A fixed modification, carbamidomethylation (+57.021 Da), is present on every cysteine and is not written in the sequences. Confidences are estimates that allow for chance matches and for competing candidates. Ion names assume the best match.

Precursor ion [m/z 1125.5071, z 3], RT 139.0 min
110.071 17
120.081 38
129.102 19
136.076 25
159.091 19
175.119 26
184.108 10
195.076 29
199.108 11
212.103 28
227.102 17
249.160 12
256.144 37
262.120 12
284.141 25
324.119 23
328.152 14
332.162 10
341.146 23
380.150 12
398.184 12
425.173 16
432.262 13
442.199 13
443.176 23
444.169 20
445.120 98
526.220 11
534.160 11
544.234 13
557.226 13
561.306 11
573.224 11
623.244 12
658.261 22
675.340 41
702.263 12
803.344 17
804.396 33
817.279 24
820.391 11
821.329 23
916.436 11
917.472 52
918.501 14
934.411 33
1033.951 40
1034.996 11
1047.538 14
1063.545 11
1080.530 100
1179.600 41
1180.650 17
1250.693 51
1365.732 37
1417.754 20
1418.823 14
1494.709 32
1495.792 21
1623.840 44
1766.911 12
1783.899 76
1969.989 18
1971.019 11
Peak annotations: none made
Peptide: unidentified

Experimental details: Organism of origin: Homo sapiens. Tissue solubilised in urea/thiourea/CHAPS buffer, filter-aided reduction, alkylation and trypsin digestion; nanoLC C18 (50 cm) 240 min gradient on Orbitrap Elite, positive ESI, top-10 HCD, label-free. Sample conditions: material: umbilical artery; treatment: decellularized (CHAPS then SDS detergent). Enzyme: trypsin. Acquired with HCD fragmentation.